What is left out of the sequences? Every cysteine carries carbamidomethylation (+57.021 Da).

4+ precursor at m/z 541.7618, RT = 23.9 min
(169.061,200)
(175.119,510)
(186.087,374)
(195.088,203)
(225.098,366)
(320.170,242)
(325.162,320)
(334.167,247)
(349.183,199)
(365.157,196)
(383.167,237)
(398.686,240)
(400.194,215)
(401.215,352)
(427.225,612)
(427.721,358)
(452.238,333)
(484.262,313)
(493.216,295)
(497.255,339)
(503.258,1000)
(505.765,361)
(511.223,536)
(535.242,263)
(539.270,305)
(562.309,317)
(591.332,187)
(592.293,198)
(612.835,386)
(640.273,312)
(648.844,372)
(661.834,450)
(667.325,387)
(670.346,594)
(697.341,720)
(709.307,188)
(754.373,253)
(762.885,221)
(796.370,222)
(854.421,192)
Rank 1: HSASQEGQDTIRGHPGSSR(cit)R [0.45]; else HSASQEGQDTIR(cit)GHPGSSRR [0.40]
Same sequence; the site is what is uncertain.
Source protein: Filaggrin (FLG, P20930) | Position in protein: 3424-3443
Fragment ions under the best match: 670.35 y12++, 511.22 b5, 175.12 y1, 661.83 y12-NH3++, 612.84 y11++, 186.09 internal GQ, 225.10 b2, 505.77 y9++, 497.26 y9-NH3++, 562.31 y10++, 640.27 b6, 493.22 b5-H2O, 754.37 y14-NH3++, 383.17 b4, 762.89 y14++, 195.09 internal GH, 365.16 b4-H2O, 854.42 y8

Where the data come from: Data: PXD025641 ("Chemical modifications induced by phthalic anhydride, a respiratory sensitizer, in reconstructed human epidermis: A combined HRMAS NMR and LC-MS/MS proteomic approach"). This one is from Homo sapiens. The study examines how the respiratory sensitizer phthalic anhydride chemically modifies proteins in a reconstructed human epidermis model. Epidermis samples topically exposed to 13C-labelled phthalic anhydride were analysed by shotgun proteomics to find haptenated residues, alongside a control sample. Sample conditions: material: reconstructed human epidermis. Protein digestion was performed with trypsin. The experiment used Q Exactive HF as its mass spectrometer.